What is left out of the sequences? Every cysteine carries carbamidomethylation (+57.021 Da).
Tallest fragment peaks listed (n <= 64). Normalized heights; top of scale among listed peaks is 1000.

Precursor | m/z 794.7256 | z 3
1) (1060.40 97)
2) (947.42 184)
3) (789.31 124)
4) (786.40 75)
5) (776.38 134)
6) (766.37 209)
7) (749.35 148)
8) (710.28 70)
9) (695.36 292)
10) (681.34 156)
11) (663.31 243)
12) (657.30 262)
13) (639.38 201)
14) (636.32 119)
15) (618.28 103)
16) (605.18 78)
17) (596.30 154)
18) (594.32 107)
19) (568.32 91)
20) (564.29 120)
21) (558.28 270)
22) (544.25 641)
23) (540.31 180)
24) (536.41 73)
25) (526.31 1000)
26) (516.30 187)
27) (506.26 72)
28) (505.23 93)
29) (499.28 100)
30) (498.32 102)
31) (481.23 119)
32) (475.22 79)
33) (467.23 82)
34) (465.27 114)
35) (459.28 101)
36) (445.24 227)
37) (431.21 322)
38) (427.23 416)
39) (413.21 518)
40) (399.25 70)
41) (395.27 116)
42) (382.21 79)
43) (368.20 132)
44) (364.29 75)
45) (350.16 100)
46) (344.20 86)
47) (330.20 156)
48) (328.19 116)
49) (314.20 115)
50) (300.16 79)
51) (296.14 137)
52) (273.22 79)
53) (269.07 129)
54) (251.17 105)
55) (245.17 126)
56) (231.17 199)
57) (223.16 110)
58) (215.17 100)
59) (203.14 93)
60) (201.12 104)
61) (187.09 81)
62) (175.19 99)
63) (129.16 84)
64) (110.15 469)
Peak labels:
- y1 +R, 175.19
- y4 +QAT, 475.22
- y6 +WQ, 789.31
- y6^2, 395.27
- y7^2 +A, 431.21
- y8 +S, 947.42
- y9 +L, 1060.40
- b2 +HI, 251.17
- b3 +V, 350.16
- b6 +CAE, 710.28
- b10^2, 605.18
- y3-NH3, 330.20
- b10-H2O^2, 596.30
- a2, 223.16
- imm(H), 110.15
Top hit: HIVCAENEQQLLSAWQQATR
How sure: 99%
Alternatives: none found
Modifications: only the fixed ones
Elemental formula: C101H160N32O33S
Precursor error: +0.1 ppm
Explained intensity: 21%
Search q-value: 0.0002
Precursor neutral mass: 2381.155 Da

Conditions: Sample from Salmonella phage SPN3US. Sample conditions: material: cells; medium: M9CA medium with glucose. Enzymatic digestion was performed using trypsin. Spectrometer: Orbitrap Fusion Lumos. Fragment m/z values are accurate only to about 0.5.